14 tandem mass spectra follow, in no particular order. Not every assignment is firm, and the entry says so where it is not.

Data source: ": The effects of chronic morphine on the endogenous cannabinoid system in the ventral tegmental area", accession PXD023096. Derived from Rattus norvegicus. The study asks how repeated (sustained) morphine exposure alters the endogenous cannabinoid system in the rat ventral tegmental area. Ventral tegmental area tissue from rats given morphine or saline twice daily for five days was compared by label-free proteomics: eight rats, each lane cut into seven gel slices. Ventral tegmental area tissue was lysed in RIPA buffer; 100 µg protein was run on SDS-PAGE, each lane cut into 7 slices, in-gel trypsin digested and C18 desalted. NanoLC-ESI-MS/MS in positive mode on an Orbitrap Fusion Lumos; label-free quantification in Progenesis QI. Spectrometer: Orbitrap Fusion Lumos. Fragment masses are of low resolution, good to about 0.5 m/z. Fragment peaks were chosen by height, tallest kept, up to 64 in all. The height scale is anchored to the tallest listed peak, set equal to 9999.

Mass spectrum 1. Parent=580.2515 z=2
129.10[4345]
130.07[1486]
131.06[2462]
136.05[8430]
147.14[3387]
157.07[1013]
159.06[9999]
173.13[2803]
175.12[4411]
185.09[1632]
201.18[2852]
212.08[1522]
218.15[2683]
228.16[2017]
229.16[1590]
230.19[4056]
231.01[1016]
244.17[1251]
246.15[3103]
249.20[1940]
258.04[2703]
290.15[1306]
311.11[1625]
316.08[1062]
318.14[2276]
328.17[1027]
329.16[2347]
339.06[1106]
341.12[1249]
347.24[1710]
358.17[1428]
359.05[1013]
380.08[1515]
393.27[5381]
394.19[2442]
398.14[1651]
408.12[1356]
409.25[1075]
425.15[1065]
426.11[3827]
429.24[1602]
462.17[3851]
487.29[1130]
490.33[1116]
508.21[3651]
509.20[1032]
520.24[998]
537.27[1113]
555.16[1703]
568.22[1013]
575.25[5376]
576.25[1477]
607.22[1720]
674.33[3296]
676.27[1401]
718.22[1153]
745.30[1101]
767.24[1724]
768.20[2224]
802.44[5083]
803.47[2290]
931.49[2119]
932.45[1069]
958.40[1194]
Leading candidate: none found

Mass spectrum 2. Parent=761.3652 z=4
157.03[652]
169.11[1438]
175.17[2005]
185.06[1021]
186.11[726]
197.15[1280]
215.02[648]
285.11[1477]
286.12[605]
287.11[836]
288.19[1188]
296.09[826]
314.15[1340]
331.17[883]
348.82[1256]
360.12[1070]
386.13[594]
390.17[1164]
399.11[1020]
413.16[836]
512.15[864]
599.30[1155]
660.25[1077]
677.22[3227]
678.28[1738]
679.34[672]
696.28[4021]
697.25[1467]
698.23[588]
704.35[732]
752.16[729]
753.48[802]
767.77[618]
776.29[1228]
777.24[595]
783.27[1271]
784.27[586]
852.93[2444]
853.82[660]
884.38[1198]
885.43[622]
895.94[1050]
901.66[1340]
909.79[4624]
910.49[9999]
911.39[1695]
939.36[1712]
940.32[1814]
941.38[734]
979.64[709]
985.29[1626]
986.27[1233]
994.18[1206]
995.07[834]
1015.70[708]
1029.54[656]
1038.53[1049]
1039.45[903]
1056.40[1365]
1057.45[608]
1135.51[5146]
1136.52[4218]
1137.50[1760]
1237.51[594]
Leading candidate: no confident match

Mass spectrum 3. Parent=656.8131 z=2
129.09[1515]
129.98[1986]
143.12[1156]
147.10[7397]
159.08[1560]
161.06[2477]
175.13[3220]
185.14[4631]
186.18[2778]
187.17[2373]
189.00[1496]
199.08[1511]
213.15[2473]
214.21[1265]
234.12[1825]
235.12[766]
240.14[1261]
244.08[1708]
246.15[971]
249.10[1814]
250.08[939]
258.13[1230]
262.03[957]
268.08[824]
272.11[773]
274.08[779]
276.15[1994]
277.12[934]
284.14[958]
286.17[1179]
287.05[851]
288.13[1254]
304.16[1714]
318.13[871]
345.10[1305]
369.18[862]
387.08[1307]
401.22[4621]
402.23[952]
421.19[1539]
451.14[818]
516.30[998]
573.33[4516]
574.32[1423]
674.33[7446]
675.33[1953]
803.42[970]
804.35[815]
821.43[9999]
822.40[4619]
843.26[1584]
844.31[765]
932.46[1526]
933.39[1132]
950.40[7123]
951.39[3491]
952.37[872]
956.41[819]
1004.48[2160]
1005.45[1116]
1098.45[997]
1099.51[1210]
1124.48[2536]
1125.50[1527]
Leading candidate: none found

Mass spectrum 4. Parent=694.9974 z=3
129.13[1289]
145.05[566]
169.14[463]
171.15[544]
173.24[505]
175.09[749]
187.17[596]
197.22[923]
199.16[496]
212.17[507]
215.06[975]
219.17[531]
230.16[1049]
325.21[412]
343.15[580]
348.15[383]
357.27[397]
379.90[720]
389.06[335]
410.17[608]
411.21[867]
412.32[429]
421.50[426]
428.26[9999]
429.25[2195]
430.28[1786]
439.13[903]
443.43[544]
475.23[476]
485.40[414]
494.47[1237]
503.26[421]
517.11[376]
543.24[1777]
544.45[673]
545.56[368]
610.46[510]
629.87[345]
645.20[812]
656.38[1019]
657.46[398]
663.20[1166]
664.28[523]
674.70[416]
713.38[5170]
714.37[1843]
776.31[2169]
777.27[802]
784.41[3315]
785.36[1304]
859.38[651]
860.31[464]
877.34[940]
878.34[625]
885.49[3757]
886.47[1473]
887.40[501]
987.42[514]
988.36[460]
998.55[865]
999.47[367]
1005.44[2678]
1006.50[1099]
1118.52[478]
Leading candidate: KACGDSTLTQIT[+79.9663]AGLDPVGR
Confidence: probable
Not ruled out: KACGDSTLT[+79.9663]QITAGLDPVGR [unlikely]
Interpreted peaks for the leading candidate: {"y1": 175.09, "y4": 428.26, "y5": 543.24, "y6": 656.38, "y7": 713.38, "y7(2+)": 357.27, "y8": 784.41, "b5": 475.23, "b7": 663.20, "b8": 776.31, "b9": 877.34, "b9(2+)": 439.13, "b10": 1005.44, "b10(2+)": 503.26, "b11": 1118.52, "y2-NH3": 215.06, "y4-NH3": 411.21, "b4-NH3": 343.15, "b7-H2O": 645.20, "b9-H2O": 859.38, "b10-H2O": 987.42, "b10-H2O(2+)": 494.47, "y4 13C": 429.25, "y6 13C": 657.46, "b7 13C": 664.28, "b8 13C": 777.27, "y8 13C": 785.36, "b9 13C": 878.34, "b10 13C": 1006.50}

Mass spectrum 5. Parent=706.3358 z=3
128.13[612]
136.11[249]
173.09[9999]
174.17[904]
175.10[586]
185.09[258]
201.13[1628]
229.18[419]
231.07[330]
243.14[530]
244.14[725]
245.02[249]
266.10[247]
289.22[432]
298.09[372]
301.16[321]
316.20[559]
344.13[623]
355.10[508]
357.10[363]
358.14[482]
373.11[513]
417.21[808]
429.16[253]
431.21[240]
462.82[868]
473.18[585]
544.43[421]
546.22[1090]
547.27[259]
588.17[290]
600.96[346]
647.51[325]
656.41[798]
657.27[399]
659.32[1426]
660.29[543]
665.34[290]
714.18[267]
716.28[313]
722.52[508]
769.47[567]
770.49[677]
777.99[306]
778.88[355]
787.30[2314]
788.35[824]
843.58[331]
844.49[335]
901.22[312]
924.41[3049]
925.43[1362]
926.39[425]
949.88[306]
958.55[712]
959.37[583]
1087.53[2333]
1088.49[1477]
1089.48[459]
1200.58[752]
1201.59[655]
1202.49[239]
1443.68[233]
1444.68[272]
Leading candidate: unknown

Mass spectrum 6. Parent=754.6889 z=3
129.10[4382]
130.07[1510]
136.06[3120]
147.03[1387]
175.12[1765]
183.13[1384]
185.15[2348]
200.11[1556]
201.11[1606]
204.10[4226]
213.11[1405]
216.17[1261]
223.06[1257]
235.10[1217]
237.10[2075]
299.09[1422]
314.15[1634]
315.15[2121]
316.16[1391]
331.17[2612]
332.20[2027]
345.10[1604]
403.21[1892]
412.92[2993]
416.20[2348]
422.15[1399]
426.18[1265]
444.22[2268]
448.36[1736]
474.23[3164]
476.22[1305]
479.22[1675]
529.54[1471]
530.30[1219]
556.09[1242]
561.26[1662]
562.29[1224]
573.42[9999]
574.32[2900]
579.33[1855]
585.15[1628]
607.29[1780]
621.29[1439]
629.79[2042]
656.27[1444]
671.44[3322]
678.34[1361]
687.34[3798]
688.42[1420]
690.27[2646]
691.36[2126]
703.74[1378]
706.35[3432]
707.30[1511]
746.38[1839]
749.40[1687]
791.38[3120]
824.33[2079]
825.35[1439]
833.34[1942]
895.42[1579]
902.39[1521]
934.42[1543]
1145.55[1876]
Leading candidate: KSDIYVCMIS[+79.9663]FAHNVAAQGK
Confidence: confident
Not ruled out: none in contention
Interpreted peaks: {"y1": 147.03, "y2": 204.10, "y3": 332.20, "y4": 403.21, "y5": 474.23, "y6": 573.42, "y7": 687.34, "y8": 824.33, "y8(2+)": 412.92, "y9": 895.42, "y9(2+)": 448.36, "b2": 216.17, "b3": 331.17, "b4": 444.22, "b5": 607.29, "b6": 706.35, "y1-H2O": 129.10, "y3-NH3": 315.15, "b4-H2O": 426.18, "b7-H2O": 791.38, "a4": 416.20, "a5": 579.33, "b3-NH3 or y3-H2O": 314.15, "a6 or y13-H3PO4(2+)": 678.34, "imm Y": 136.06, "y6 13C": 574.32, "y7 13C": 688.42, "b6 13C": 707.30}

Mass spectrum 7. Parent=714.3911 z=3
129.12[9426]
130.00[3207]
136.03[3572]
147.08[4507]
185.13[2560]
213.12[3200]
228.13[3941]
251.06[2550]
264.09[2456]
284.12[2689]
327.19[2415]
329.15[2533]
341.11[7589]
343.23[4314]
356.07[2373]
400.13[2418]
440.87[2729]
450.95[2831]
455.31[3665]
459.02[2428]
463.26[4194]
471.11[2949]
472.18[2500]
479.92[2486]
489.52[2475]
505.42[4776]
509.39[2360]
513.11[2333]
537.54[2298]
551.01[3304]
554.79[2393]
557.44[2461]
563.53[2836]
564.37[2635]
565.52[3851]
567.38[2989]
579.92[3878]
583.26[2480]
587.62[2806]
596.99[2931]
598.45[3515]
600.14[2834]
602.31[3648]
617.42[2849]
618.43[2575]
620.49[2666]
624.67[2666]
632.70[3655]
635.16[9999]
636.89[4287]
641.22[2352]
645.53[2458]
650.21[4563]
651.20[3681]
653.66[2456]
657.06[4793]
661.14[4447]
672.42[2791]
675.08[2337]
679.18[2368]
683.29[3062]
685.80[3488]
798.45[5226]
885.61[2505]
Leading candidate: no reliable match

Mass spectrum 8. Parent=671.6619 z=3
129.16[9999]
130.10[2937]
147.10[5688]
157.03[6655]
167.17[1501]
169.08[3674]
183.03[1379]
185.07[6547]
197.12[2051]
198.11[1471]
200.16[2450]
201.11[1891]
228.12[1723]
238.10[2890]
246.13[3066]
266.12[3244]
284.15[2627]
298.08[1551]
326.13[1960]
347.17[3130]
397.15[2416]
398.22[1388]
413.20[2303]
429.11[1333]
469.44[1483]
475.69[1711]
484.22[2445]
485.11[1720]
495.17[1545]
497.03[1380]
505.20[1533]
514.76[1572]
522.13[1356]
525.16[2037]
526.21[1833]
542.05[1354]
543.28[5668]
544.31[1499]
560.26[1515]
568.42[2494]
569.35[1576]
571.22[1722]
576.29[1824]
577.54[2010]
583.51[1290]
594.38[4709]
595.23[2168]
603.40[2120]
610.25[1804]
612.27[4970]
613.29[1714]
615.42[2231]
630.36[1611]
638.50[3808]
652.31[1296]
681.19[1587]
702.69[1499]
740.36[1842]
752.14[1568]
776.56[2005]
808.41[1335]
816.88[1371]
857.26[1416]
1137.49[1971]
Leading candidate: SPVEAKS[+79.9663]PAEVKS[+79.9663]PVTVK
Confidence: probable
Not ruled out: none in contention
Interpreted peaks: {"y1": 147.10, "y2": 246.13, "y3": 347.17, "y5": 543.28, "y8(2+)": 469.44, "y10": 1137.49, "b2": 185.07, "b3": 284.15, "b4": 413.20, "b5": 484.22, "b6": 612.27, "y1-H2O": 129.16, "y2-H2O": 228.12, "y7-H3PO4": 740.36, "b3-H2O": 266.12, "b6-H2O": 594.38, "b12-H3PO4(2+)": 603.40, "a2": 157.03, "b12(2+) or y12-H3PO4(2+)": 652.31, "y5 13C": 544.31, "b6-H2O 13C": 595.23, "b6 13C": 613.29}

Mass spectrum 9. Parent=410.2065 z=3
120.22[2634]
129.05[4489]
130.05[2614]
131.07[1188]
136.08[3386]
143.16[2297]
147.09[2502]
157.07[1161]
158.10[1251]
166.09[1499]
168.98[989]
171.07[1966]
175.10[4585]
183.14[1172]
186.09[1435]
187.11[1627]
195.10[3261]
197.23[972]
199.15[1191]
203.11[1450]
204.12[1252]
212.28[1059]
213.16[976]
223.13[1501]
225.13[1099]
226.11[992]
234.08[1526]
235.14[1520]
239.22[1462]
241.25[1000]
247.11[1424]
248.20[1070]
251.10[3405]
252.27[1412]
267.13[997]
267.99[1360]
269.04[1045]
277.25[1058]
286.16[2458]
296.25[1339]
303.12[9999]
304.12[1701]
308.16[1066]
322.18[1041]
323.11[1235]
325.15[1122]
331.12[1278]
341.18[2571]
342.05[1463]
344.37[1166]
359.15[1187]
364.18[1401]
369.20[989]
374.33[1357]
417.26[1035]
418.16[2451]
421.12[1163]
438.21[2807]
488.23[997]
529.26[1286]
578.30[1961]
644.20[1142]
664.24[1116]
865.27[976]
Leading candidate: no reliable match

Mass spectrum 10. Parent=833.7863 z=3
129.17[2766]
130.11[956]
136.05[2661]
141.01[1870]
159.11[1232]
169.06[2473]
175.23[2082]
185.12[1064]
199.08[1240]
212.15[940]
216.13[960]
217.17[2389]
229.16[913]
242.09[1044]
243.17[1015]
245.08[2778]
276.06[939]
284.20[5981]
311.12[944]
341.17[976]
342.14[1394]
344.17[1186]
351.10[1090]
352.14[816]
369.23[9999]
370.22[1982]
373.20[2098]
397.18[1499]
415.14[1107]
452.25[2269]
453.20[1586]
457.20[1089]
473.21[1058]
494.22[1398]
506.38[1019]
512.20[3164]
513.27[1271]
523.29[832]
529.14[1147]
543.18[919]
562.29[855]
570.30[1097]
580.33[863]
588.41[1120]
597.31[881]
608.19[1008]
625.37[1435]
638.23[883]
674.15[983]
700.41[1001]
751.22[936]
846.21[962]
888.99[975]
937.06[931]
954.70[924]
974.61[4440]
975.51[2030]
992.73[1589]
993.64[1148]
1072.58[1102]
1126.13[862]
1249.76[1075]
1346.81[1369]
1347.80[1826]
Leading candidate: PADLDLIQSTPFKPLALKT[+79.9663]PPR as its M+1 isotope
Confidence: confident
Not ruled out: none in contention
Interpreted peaks: {"y1": 175.23, "y3": 369.23, "y3(2+)": 185.12, "y8": 975.51, "y9": 1072.58, "y11": 1347.80, "b2": 169.06, "b3": 284.20, "b4": 397.18, "b5": 512.20, "b6": 625.37, "y4-H3PO4": 452.25, "y5-H3PO4": 580.33, "y9-H3PO4": 974.61, "y11-H3PO4": 1249.76, "y12-H3PO4": 1346.81, "b5-H2O": 494.22, "a2": 141.01, "a6": 597.31, "y12-H3PO4(2+) or y11(2+)": 674.15, "y3 13C": 370.22, "b5 13C": 513.27}

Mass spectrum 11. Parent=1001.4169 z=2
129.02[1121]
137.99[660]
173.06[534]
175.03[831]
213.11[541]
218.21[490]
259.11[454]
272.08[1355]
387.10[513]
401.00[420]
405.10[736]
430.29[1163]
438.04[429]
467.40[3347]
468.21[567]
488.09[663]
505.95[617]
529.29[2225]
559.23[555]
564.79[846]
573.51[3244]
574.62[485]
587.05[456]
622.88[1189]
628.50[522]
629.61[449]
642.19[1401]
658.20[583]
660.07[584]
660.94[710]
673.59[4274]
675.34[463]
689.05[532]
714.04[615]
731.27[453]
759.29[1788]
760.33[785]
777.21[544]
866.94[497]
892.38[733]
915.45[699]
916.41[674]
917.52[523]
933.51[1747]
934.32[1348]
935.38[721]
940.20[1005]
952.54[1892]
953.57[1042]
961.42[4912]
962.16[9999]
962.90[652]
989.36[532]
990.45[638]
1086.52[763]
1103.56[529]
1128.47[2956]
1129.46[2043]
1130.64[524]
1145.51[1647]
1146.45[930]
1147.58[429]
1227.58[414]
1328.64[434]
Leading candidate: AT[+79.9663]CEGDTVPDFQETRPR
Confidence: probable
Not ruled out: none in contention
Interpreted peaks: {"y1": 175.03, "y2": 272.08, "y4": 529.29, "y5": 658.20, "y7": 933.51, "y9": 1145.51, "y9(2+)": 573.51, "y10(2+)": 622.88, "y11(2+)": 673.59, "y7-H2O": 915.45, "y9-NH3": 1128.47, "y10-NH3": 1227.58, "y11-NH3": 1328.64, "b4-H3PO4": 387.10, "b6-H3PO4": 559.23, "b7-H3PO4": 660.07, "b8-H3PO4": 759.29, "prec-H3PO4(2+)": 952.54, "b8-H3PO4 13C": 760.33, "y9-NH3 13C": 1129.46, "y9 13C": 1146.45}

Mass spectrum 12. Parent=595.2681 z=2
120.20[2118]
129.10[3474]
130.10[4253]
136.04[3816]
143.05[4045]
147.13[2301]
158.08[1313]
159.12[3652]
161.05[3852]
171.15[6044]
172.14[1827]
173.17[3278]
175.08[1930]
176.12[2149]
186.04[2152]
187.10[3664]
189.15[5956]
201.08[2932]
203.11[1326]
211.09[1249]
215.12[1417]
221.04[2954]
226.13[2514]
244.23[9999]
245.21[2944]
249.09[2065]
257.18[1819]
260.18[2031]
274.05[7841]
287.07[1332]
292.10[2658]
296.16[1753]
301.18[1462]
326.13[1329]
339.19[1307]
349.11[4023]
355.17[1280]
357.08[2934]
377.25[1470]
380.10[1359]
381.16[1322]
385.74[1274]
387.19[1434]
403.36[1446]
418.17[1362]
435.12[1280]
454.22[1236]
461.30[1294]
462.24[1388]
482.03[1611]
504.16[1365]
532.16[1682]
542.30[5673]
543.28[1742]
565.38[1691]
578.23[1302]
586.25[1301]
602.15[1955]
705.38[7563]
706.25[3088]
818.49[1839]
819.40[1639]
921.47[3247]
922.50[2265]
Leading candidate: S[+79.9663]TCLYGQLPK
Confidence: likely
Not ruled out: ST[+79.9663]CLYGQLPK [unlikely]
Interpreted peaks for the leading candidate: {"y1": 147.13, "y2": 244.23, "y5": 542.30, "y6": 705.38, "y7": 818.49, "y8": 921.47, "y8(2+)": 461.30, "y1-H2O": 129.10, "y1-NH3": 130.10, "y2-H2O": 226.13, "y3-H2O": 339.19, "b2-H3PO4": 171.15, "b3-H3PO4": 274.05, "b4-H3PO4": 387.19, "prec-H2O(2+)": 586.25, "imm Y": 136.04, "y5 13C": 543.28, "y6 13C": 706.25, "y8 13C": 922.50}

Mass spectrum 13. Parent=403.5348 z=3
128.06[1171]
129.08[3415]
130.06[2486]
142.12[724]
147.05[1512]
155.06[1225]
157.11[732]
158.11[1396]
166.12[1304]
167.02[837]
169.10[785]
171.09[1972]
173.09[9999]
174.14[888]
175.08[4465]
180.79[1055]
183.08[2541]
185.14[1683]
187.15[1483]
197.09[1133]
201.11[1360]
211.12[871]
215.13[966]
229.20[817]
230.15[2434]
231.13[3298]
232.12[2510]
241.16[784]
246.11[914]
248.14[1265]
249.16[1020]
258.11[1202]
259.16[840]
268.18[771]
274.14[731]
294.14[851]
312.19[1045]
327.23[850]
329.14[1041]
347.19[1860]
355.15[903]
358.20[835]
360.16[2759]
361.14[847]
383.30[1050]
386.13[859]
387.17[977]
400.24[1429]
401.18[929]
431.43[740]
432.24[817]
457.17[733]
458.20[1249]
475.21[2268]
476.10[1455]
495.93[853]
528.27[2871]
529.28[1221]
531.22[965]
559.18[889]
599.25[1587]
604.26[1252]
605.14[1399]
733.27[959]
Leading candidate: no confident match

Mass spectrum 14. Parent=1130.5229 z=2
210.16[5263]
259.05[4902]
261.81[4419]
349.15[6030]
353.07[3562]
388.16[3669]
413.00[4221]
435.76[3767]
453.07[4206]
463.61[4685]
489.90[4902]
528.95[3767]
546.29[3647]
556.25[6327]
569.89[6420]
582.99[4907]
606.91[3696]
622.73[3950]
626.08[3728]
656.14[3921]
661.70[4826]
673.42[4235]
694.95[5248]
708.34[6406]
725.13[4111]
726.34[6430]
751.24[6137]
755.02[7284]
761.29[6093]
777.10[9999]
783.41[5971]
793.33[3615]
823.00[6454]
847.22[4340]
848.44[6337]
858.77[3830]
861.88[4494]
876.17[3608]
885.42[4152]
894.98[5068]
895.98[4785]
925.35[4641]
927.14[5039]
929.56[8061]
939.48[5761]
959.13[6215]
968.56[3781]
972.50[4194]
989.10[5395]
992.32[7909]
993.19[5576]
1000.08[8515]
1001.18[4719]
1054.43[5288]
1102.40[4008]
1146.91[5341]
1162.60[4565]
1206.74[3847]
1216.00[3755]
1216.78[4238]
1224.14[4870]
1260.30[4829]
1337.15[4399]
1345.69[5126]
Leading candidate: none found